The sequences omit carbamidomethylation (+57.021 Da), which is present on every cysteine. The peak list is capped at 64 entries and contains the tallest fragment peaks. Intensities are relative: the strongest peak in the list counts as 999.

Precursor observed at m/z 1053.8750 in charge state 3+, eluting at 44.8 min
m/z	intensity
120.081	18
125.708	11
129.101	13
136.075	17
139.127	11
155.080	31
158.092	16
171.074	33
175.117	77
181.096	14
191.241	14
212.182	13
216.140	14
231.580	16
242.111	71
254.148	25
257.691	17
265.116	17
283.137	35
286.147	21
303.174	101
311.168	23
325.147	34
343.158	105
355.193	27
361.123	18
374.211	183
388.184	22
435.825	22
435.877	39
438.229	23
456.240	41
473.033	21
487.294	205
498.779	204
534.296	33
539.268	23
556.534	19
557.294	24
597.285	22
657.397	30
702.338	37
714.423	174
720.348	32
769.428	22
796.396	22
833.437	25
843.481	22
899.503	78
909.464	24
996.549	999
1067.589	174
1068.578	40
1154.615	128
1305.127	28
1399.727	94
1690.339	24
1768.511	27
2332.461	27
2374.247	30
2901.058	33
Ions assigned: 175.117 [y1]; 303.174 [y2]; 374.211 [y3]; 487.294 [y4]; 657.397 [y6]; 714.423 [y7]; 899.503 [y9]; 996.549 [y10]; 498.779 [y10(2+)]; 1067.589 [y11]; 534.296 [y11(2+)]; 1154.615 [y12]; 1399.727 [y15]; 158.092 [y1-17]; 286.147 [y2-17]; 171.074 [b2-18]; 242.111 [b3-18]; 343.158 [b4-18]; 456.240 [b5-18]; 720.348 [b7-18]; 833.437 [b8-18]; 155.080 [int GP]; 254.148 [int GPV]; 265.116 [int TY]; 283.137 [int PGQ]; 136.075 [Imm-Y]
First choice: TSATITYLAQEDGPVVIGSTSAPGQGGILAQR isolated at M+1 (0.85); TSATITYLAQ(+0.98)EDGPVVIGSTSAPGQGGILAQR (0.05)
Calculated monoisotopic mass: 3157.6255 Da; Intensity explained: 79%; Observed mass: 3158.603 Da (M+1 peak)

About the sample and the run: The origin of the sample is Homo sapiens. Fragmentation technique: HCD.